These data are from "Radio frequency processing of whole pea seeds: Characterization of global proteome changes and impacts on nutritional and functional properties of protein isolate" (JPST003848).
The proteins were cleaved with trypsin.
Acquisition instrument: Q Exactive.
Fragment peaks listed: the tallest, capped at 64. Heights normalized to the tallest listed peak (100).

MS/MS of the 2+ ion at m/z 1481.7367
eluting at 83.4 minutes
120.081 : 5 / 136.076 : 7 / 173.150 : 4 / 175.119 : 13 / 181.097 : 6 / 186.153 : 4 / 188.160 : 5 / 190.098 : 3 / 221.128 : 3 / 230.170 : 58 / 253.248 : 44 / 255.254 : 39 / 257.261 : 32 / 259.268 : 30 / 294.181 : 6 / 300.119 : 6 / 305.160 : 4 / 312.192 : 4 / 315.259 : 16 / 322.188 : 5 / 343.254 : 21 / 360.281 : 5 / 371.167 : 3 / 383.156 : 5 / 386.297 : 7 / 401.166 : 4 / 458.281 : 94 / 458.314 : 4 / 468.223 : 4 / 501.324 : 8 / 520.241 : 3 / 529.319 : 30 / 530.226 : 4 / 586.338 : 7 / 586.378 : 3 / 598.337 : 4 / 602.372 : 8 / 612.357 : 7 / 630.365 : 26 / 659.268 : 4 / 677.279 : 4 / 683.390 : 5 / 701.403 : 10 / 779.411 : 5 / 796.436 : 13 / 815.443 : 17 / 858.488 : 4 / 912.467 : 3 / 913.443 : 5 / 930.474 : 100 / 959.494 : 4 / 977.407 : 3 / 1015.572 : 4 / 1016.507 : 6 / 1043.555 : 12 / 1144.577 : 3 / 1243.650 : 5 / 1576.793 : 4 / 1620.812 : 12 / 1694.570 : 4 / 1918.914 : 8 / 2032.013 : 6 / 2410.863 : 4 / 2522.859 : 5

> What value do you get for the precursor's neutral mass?
In daltons, 2961.459, from (m/z − 1.00728) × 2.

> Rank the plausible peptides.
[TMT6plex]-LDATANDIPSDTFEVQGYPTLYFR, 0.99

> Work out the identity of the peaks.
- F immonium, 120.081
- Y immonium, 136.076
- y1, 175.119
- tag ion, 230.170
- int. PTL-18, 294.181
- int. PSD, 300.119
- y2-17, 305.160
- int. PTL, 312.192
- a1, 315.259
- y2, 322.188
- b1, 343.254
- int. PSDT, 401.166
- b2, 458.281
- y3-17, 468.223
- a3, 501.324
- b3, 529.319
- y4, 598.337
- a4, 602.372
- b4-18, 612.357
- b4, 630.365
- int. PSDTFE, 677.279
- b5-18, 683.390
- b5, 701.403
- y6-17, 779.411
- y6, 796.436
- b6, 815.443
- b7-18, 912.467
- b7-17, 913.443
- b7, 930.474
- y7, 959.494
- b8, 1043.555
- y9, 1144.577
- y10, 1243.650
- y13, 1620.812

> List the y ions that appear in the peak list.
y1, y2, y4, y6, y7, y9, y10 and y13.